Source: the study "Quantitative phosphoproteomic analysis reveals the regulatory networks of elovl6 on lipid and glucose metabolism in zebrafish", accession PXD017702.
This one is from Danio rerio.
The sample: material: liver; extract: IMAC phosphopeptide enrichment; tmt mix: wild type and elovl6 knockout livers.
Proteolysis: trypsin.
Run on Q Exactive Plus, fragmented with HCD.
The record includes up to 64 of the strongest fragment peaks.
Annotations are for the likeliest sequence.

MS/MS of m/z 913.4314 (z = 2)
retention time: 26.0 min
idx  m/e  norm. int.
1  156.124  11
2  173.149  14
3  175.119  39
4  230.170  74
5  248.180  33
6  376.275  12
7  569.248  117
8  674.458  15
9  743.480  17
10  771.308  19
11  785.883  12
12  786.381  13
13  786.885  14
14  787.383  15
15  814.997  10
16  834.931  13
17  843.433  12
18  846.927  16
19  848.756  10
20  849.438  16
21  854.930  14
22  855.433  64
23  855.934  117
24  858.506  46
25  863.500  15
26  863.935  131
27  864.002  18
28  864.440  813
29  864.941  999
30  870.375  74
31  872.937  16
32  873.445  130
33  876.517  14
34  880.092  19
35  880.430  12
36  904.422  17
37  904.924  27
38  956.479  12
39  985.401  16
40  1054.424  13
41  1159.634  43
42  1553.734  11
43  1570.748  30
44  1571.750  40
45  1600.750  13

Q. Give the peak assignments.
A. 175.119: y1 +R | 569.248: y4 +C(+57.02)FS | 771.308: y6 +SD | 870.375: y7 +V | 985.401: y8 +D | 674.458: b2 +(+229.16)-SK(+229.16) | 956.479: b4 +S(+79.97)D | 1054.424: y9-H3PO4 | 743.480: b3-H3PO4 | 858.506: b4-H3PO4 | 1159.634: b7-H3PO4 | 864.440: parent-H3PO4++ | 904.422: parent-H2O++ | 904.924: parent-NH3++ | 230.170: intact tag | 864.941: parent-H3PO4++ isotope

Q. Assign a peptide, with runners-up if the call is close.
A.
1) (+229.16)-SK(+229.16)S(+79.97)DVSDC(+57.02)FSR - 0.98

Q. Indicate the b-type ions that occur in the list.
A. b2 and b4.

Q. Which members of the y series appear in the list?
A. y1, y4, y6, y7 and y8.

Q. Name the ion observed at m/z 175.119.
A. Identity of m/z 175.119: y1 - the last residue (R), charge 1+.